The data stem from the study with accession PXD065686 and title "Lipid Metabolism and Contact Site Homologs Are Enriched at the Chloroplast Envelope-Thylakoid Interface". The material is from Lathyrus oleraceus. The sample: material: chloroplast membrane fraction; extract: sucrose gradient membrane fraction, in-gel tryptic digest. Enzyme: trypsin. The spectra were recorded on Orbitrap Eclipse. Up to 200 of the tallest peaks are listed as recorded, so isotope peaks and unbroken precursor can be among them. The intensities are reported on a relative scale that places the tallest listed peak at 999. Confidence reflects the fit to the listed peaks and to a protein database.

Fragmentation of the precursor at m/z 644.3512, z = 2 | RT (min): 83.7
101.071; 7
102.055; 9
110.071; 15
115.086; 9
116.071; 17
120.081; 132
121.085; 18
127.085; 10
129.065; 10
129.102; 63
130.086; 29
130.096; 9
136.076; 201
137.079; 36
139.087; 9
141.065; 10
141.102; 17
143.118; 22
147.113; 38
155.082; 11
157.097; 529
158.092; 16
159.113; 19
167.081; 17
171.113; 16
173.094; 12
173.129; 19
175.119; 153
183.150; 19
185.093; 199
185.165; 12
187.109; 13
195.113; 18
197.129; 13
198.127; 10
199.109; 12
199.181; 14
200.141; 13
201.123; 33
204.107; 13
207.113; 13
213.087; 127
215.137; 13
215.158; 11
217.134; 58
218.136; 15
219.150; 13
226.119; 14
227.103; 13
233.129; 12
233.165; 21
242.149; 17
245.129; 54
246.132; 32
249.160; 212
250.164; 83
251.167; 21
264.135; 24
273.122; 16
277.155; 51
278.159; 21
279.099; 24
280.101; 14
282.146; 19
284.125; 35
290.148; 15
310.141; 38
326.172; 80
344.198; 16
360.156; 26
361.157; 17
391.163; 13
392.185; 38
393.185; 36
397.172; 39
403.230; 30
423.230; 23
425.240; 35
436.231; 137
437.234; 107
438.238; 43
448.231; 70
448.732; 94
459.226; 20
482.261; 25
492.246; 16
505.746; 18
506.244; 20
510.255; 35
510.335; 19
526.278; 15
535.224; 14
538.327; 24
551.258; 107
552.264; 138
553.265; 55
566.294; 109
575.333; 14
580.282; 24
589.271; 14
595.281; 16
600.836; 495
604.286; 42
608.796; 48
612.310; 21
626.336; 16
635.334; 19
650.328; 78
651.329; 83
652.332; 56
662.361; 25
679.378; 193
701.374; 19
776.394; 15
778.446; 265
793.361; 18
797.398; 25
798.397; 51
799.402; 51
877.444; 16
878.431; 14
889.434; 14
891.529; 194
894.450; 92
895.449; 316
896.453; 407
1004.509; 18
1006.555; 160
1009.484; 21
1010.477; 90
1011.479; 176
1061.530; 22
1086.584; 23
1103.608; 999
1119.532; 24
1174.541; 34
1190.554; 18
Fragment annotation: y1 (175.119); y2 (290.148); y3 (403.230); y4 (566.294); y5 (679.378); y6 (778.446); y7 (891.529); y8 (1006.555); y9 (1103.608); y10++ (600.836); b2 (185.093); b3 (282.146); b4 (397.172); b5 (510.255); y1-NH3 (158.092); y2-NH3 (273.122); y9-NH3 (1086.584); b2-H2O (167.081); b3-H2O (264.135); b5-H2O (492.246); a2 (157.097); a5 (482.261); internal PP (195.113); internal PD (213.087); internal LY-CO (249.160); internal LY (277.155); internal PPD (310.141); internal PDI (326.172); internal YLD (392.185); internal PDIV (425.240); internal PDIVL (538.327); imm(Y) (136.076); imm(Y) 13C (137.079); internal LY-CO 13C (250.164); internal LY-CO 13C2 (251.167); internal LY 13C (278.159)
Assignment: SPPDIVLYLDR
Match probability: 99%
Modifications: none; Cleavages seen: 10 of 10; Protein match: AIG1-type G domain-containing protein (KIW84_050071, A0A9D4WKN5); Observed mass: 1286.688 Da